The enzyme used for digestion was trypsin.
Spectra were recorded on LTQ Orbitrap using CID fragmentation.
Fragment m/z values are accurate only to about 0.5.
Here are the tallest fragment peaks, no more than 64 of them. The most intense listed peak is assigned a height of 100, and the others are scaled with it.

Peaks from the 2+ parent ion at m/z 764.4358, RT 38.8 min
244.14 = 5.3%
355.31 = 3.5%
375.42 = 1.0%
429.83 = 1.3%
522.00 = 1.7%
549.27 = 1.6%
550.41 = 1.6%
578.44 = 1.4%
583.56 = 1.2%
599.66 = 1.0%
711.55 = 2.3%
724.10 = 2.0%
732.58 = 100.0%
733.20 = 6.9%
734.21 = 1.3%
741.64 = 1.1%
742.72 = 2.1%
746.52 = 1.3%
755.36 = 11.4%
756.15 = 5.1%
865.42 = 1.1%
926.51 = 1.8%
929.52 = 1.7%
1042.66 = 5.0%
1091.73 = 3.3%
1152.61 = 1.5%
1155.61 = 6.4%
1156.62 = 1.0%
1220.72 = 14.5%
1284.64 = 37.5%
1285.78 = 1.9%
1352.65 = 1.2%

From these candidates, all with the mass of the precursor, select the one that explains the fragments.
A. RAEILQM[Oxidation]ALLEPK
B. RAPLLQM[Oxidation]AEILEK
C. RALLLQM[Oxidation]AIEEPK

A, namely RAEILQM[Oxidation]ALLEPK. Count the b and y ions that match: 11 for A, 0 for B and 4 for C.

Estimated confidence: 99%
Ion assignments: [(244.14, "y2+"), (355.31, "y3-H2O+"), (711.55, "b6+"), (755.36, "parent-H2O++"), (929.52, "b8+"), (1042.66, "b9+"), (1155.61, "b10+"), (1156.62, "b10+ isotope"), (1284.64, "b11+"), (1285.78, "b11+ isotope")]